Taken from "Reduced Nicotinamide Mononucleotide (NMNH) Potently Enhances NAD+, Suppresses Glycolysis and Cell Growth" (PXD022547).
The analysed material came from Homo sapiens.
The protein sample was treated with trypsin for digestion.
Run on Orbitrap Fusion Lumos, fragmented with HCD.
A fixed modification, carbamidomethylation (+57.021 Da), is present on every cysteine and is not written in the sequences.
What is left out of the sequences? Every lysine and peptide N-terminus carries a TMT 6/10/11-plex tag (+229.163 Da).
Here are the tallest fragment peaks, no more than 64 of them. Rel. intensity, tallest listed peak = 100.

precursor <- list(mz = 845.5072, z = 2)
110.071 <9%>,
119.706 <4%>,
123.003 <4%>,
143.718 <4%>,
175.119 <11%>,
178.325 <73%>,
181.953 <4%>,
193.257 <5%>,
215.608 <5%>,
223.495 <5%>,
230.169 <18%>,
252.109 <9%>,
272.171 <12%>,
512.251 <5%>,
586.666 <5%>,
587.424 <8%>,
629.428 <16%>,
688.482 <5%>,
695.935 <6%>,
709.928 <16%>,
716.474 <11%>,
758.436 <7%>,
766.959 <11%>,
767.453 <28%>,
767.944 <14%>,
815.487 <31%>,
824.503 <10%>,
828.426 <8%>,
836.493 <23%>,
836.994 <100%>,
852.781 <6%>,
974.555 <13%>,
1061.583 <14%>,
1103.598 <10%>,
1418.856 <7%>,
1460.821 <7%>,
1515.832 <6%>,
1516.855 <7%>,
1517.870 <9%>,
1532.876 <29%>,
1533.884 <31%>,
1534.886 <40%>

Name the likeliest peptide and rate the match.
{"KEESEKPR": "99%"}

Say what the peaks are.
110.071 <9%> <none>,
119.706 <4%> <none>,
123.003 <4%> <none>,
143.718 <4%> <none>,
175.119 <11%> <y1>,
178.325 <73%> <none>,
181.953 <4%> <none>,
193.257 <5%> <none>,
215.608 <5%> <none>,
223.495 <5%> <none>,
230.169 <18%> <whole tag>,
252.109 <9%> <none>,
272.171 <12%> <y2>,
512.251 <5%> <none>,
586.666 <5%> <none>,
587.424 <8%> <b1>,
629.428 <16%> <y3>,
688.482 <5%> <a2>,
695.935 <6%> <none>,
709.928 <16%> <b6^2+>,
716.474 <11%> <b2>,
758.436 <7%> <none>,
766.959 <11%> <none>,
767.453 <28%> <none>,
767.944 <14%> <none>,
815.487 <31%> <none>,
824.503 <10%> <none>,
828.426 <8%> <none>,
836.493 <23%> <precursor-H2O^2+>,
836.994 <100%> <precursor-NH3^2+>,
852.781 <6%> <none>,
974.555 <13%> <y6>,
1061.583 <14%> <b5>,
1103.598 <10%> <y7>,
1418.856 <7%> <b6>,
1460.821 <7%> <none>,
1515.832 <6%> <none>,
1516.855 <7%> <none>,
1517.870 <9%> <none>,
1532.876 <29%> <none>,
1533.884 <31%> <none>,
1534.886 <40%> <none>

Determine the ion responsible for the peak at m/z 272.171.
m/z 272.171 is y2: the last 2 residues (PR), charge 1+.

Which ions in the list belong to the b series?
b1, b2, b5 and b6.

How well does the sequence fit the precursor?
Using the theoretical m/z of 845.5088, one obtains an error of -1.8 ppm.

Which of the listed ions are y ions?
y1, y2, y3, y6 and y7.